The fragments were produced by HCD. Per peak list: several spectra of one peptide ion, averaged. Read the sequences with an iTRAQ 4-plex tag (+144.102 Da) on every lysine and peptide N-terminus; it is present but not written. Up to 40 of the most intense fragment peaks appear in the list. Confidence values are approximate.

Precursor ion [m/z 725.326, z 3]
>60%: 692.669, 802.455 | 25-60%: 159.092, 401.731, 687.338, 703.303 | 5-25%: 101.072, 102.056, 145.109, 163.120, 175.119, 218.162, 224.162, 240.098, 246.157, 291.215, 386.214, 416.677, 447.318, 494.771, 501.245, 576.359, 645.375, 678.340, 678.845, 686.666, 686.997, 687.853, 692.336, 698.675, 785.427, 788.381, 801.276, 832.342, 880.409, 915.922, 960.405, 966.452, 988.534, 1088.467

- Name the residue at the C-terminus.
  Arginine, i.e. R.

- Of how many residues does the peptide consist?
  Its length is 15 residues.

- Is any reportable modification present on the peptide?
  Yes (phosphorylation on S3).

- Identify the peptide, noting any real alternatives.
  TAS(ph)DSDEQQWPEEKR (confidence 95%)

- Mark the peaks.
  101.072 -> imm. Q; 102.056 -> imm. E; 145.109 -> tag ion; 159.092 -> imm. W; 175.119 -> y1; 218.162 -> a1; 224.162 -> y2 2+; 246.157 -> b1; 386.214 -> b3-H3PO4; 401.731 -> y5 2+; 447.318 -> y2; 494.771 -> y6 2+; 501.245 -> b4-H3PO4; 576.359 -> y3; 678.340 -> y9-H2O 2+; 678.845 -> y9-H2O 2+ iso1; 692.669 -> parent-H3PO4 3+; 703.303 -> b6-H3PO4; 785.427 -> y5-NH3; 788.381 -> y11 2+; 801.276 -> b6; 802.455 -> y5; 832.342 -> b7-H3PO4; 880.409 -> y13-H3PO4 2+; 915.922 -> y14-H3PO4 2+; 960.405 -> b8-H3PO4; 988.534 -> y6; 1088.467 -> b9-H3PO4

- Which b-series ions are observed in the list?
  b1 and b6.